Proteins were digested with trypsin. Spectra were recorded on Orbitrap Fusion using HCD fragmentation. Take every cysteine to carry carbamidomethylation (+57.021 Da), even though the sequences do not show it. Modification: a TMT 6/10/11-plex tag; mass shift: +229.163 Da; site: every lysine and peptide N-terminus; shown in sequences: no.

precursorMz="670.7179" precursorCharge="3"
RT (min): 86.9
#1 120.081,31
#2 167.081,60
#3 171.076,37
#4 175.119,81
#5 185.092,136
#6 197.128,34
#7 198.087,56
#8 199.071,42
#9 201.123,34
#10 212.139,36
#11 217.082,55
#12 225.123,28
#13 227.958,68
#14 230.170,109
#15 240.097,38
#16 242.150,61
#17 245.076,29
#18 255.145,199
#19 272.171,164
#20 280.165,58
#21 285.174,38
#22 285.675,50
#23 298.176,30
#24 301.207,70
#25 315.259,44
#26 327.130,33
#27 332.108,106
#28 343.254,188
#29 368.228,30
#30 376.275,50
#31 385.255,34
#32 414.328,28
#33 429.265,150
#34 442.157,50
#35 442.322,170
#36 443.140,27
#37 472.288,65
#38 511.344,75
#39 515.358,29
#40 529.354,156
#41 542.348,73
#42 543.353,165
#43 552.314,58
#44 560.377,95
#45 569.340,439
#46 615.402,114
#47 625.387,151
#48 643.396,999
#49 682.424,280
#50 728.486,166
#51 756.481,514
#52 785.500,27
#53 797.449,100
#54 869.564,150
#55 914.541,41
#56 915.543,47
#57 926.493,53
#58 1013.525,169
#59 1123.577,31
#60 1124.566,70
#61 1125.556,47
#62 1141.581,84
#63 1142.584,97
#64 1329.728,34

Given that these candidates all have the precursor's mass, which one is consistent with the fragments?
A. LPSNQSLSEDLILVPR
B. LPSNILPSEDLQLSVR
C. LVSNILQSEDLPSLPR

Select C (LVSNILQSEDLPSLPR).

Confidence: near certain
What each peak is: 643.396 [b4], 756.481 [b5], 569.340 [y5], 682.424 [y6], 255.145 [y2-NH3], 343.254 [b1], 442.322 [b2], 1013.525 [y9], 728.486 [a5], 272.171 [y2], 529.354 [b3], 625.387 [b4-H2O], 869.564 [b6], 185.092 [int(PS)], 615.402 [a4], 230.170 [cleaved tag], 332.108 [int(SED)], 797.449 [y7], 1142.584 [y10 M+1], 1141.581 [y10], 175.119 [y1], 511.344 [b3-H2O], 1124.566 [y10-NH3], 472.288 [y4], 242.150 [int(LQ)], 167.081 [int(PS-H2O)], 552.314 [y5-NH3], 280.165 [int(LPS-H2O)], 217.082 [int(SE)], 926.493 [y8], 315.259 [a1], 199.071 [int(SE-H2O)], 285.174 [y5²⁺], 385.255 [y3], 201.123 [int(SL)], 1123.577 [y10-H2O], 368.228 [y3-NH3], 298.176 [int(LPS)], 245.076 [int(ED)], 414.328 [a2]